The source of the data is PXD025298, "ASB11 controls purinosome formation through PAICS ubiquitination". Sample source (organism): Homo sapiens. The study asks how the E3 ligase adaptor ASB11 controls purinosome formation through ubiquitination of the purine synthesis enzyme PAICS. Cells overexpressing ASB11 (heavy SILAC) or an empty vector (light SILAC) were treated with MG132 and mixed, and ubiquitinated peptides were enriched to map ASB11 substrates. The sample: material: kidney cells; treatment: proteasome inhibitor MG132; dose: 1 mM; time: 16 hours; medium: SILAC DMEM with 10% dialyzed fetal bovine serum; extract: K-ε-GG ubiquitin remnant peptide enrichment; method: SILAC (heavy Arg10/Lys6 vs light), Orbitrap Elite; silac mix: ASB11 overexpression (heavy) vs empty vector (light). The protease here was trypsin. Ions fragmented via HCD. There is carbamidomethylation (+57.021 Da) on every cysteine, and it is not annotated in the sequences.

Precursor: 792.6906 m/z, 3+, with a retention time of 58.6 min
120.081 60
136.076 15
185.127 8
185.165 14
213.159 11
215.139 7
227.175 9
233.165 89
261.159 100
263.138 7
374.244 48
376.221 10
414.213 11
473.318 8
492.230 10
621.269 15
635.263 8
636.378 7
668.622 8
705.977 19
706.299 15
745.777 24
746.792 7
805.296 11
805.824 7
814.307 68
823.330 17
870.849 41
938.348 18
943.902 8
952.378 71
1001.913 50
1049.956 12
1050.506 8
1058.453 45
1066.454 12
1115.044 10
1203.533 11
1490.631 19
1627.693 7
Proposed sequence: FLLVYLHGDDHQDSDEFCR[+10.0083] [99%]
Chemical formula: C98[13C]6H148N24[15N]4O34S | Monoisotopic mass: 2375.0516 Da | Backbone bonds with an ion: 11 of 18 | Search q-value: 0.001 | Protein match: FAS-associated factor 2 (FAF2, Q96CS3) | Residues: 172-190
What each peak is:
m/z 120.081: imm. F
m/z 136.076: imm. Y
m/z 185.127: y1
m/z 185.165: int(LV-CO)
m/z 213.159: int(LV)
m/z 227.175: int(LL)
m/z 233.165: a2
m/z 261.159: b2
m/z 263.138: int(VY)
m/z 374.244: b3
m/z 376.221: int(LVY)
m/z 414.213: int(YLH)
m/z 473.318: b4
m/z 492.230: y3
m/z 621.269: y4
m/z 636.378: b5
m/z 705.977: y17^3
m/z 745.777: y12^2
m/z 814.307: y13^2
m/z 823.330: y6
m/z 870.849: y14^2
m/z 938.348: y7
m/z 952.378: y15^2
m/z 1001.913: y16^2
m/z 1049.956: y17-NH3^2
m/z 1058.453: y17^2